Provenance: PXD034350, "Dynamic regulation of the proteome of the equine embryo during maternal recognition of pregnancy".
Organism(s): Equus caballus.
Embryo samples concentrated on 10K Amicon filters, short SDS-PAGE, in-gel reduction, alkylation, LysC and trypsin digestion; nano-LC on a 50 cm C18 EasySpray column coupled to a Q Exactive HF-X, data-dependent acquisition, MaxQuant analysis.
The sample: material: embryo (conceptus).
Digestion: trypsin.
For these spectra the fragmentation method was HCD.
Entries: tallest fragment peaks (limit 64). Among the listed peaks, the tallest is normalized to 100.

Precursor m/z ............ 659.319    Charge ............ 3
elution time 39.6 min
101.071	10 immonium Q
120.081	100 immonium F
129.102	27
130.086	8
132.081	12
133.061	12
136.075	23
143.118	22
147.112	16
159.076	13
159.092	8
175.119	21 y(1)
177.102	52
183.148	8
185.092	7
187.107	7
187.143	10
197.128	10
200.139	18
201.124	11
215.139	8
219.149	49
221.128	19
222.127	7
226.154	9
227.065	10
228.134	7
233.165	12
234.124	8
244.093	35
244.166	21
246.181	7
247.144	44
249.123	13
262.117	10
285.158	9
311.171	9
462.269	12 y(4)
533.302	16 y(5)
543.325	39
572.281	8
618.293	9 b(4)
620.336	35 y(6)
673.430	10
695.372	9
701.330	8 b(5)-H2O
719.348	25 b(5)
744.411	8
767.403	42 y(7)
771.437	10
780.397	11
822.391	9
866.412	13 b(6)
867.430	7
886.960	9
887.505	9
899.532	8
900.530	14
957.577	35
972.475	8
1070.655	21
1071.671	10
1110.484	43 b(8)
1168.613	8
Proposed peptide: RFQE[Carbamidomethyl]TFEDVFSASSLR
P(correct): 45%
Alternative assignments: [Carbamidomethyl]-RFQETFEDVFSASSLR (confidence 20%)
Precursor neutral mass: 1974.935 Da